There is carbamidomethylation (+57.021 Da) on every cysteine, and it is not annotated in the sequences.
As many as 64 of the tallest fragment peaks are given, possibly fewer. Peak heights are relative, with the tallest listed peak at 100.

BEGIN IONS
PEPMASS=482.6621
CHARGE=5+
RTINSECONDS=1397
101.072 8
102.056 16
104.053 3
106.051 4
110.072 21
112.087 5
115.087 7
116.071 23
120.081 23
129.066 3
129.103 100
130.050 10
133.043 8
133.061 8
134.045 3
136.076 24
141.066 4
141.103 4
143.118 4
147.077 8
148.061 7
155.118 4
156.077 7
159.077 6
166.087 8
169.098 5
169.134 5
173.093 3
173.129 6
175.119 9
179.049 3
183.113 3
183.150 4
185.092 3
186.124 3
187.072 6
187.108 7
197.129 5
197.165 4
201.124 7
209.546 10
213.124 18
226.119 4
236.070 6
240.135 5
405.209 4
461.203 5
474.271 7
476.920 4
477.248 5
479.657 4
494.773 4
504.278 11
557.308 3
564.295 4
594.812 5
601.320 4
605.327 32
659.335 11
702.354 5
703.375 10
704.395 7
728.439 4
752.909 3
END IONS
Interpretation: KEGYIKADVTSRDGGKVTVRTE
Reliability: high, 90%
Could also be: none
Modifications: none; Molecular formula: C102H173N31O36; Theoretical neutral mass: 2408.2660 Da; Explained intensity: 25%; Bond coverage: 8 of 21; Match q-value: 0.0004; Measured neutral mass: 2408.274 Da; Order not shown by the fragments: K1-K6, A7-D8, T10-K16, R20-T21
Ions assigned: 102.06: imm(E); 112.09: imm(R-NH3); 130.05: y1-H2O; 136.08: imm(Y); 148.06: y1; 240.14: b2-H2O; 405.21: y3; 461.20: b4-NH3; 504.28: y4; 564.30: y16+++; 605.33: y5; 703.38: y13++; 704.40: y6; 752.91: y14++

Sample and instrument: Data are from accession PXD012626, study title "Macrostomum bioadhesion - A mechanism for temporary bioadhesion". The specimen is from Macrostomum lignano. Sample details: strain: DV1; material: tail tissue; extract: deglycosylated. Proteins were digested with Lys-N. Mass spectrometer Q Exactive, fragmentation HCD.